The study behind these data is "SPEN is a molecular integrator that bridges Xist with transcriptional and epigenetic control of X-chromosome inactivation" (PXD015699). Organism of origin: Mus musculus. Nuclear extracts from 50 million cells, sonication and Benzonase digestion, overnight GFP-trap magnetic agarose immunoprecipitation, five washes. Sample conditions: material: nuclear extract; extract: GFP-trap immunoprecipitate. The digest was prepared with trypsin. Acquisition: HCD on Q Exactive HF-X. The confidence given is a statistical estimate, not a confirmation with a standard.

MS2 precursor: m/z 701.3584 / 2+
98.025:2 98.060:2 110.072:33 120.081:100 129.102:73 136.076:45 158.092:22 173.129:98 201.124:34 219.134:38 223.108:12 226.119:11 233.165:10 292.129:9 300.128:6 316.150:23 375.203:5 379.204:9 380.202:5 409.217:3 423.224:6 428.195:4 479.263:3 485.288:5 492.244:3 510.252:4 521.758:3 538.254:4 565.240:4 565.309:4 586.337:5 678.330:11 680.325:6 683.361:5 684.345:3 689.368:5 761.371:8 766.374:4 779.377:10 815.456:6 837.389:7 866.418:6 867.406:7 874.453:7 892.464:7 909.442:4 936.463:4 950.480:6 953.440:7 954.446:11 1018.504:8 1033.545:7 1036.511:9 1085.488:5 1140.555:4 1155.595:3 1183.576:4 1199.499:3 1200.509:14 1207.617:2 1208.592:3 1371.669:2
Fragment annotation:
219.134,y2 +SL
423.224,y4 +GF
510.252,y5 +S
300.128,b3 +NNA
428.195,b4 +Q
565.240,b5 +H
678.330,b6 +L
779.377,b7 +T
892.464,b8 +I
1036.511,b10 +SG
1183.576,b11 +F
201.124,y2-H2O
492.244,y5-H2O
1155.595,y11-H2O
761.371,b7-H2O
874.453,b8-H2O
1018.504,b10-H2O
292.129,SGF internal
110.072,H immonium
120.081,F immonium
Possible peptides: {"NNAQHLTISGFSL": "very high, 99%"}
Formula: C61H96N18O20 | Theoretical neutral mass: 1400.7048 Da | Intensity explained: 40% | Cleavages seen: 9 of 12 | Organism: Mus musculus | Measured neutral mass: 1400.702 Da
Probable second peptide in the scan: SIDMSWDSVTMK [z=2] - b3 316.150, y6 680.325, y8 953.440, y10 1199.499